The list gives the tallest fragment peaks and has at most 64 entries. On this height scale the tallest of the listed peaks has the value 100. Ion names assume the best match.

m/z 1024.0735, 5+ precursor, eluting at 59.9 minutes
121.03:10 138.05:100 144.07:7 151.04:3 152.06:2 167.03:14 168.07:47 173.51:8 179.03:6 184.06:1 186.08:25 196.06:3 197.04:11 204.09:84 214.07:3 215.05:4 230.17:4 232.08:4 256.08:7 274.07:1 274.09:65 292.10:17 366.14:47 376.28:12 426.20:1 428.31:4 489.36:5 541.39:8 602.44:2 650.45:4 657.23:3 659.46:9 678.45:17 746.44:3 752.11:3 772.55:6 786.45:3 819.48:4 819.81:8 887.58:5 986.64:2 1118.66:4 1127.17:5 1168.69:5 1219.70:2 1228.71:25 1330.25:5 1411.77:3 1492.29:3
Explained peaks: 376.28 (y1); 489.36 (y2); 602.44 (y3); 659.46 (y4); 772.55 (y5); 986.64 (y7); 428.31 (b2); 541.39 (b3); 678.45 (b4); 650.45 (a4); 138.05 (HexNAc fragment); 144.07 (HexNAc fragment); 168.07 (HexNAc-2H2O); 186.08 (HexNAc-H2O); 204.09 (HexNAc); 274.09 (NeuAc-H2O); 292.10 (NeuAc); 366.14 (HexHexNAc); 657.23 (HexHexNAcNeuAc); 819.48 (Y1(3+)); 1127.17 (Y0(2+)); 1228.71 (Y1(2+)); 1330.25 (Y2(2+)); 1492.29 (Y4(2+)); 230.17 (cleaved tag); 819.81 (Y1(3+) iso1)
Possible peptides:
1. (+229.16)-VVLHPN(+2861.00)YSQVDIGLIK(+229.16) selected as M+2 [fairly confident, 90%]
Mods: a TMT 6/10/11-plex tag on the N-terminus, an N-glycan of composition HexNAc5Hex6NeuAc3 on N6 and a TMT 6/10/11-plex tag on K16; Molecular formula: C208[13C]8H351N31[15N]2O106; Calculated monoisotopic mass: 5113.3299 Da; Backbone bonds with an ion: 9 of 15; Protein: Haptoglobin (HP, P00738); Neutral mass: 5115.331 Da (M+2 peak); Stretches of unproven order: V1-V2, P5-Q9, V10-D11

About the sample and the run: Biological source: Homo sapiens. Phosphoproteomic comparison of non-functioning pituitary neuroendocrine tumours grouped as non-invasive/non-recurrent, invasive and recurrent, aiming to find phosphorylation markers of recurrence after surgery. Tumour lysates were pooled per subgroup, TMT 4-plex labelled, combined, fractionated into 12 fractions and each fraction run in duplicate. Conditions of this sample: material: pituitary tumour tissue; clinical group: non-functioning pituitary tumour; extract: TiO2 phosphopeptide enrichment; tmt channels: non-invasive/non-recurrent (126), invasive (127, 129), recurrent (130); fraction: bRPLC fraction 12. Peptides were produced with trypsin as the protease. Fragment spectra were generated by HCD and measured on LTQ Orbitrap.